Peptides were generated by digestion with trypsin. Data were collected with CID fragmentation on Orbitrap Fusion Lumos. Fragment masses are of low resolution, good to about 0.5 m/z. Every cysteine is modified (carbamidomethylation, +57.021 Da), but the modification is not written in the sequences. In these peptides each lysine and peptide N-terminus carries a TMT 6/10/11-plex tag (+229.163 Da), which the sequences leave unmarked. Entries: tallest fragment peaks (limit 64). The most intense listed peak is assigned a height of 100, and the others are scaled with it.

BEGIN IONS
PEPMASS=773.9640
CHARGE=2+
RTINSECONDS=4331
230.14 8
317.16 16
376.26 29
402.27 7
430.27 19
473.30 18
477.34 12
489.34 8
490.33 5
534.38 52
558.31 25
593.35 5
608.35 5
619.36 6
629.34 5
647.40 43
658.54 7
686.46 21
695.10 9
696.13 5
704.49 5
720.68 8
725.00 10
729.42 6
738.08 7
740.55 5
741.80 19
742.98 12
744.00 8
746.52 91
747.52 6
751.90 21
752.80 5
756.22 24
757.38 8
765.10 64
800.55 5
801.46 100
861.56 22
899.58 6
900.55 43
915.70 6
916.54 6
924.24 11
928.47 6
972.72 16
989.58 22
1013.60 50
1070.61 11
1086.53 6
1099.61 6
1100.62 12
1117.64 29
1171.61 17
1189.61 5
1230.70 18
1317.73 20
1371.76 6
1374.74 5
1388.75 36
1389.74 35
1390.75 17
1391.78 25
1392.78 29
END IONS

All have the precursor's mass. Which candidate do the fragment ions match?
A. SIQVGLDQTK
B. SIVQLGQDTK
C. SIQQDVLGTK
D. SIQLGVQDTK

Answer C: SIQQDVLGTK. Matches (b and y ions) = 11 for A, 9 for B, 18 for C and 11 for D.

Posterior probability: 0.99
Identified fragments: y1+ = 376.26; y2+ = 477.34; y3+ = 534.38; y4+ = 647.40; y5+ = 746.52; y6+ = 861.56; y7+ = 989.58; y8+ = 1117.64; y9+ = 1230.70; b1+ = 317.16; b2+ = 430.27; b3+ = 558.31; b4+ = 686.46; b5+ = 801.46; b6+ = 900.55; b7+ = 1013.60; b8+ = 1070.61; b9+ = 1171.61; y4-H2O+ = 629.34; y5-NH3+ = 729.42; y8-H2O+ = 1099.61; y8-NH3+ = 1100.62; a2+ = 402.27; a4+ = 658.54; precursor-H2O++ = 765.10; y5+ M+1 = 747.52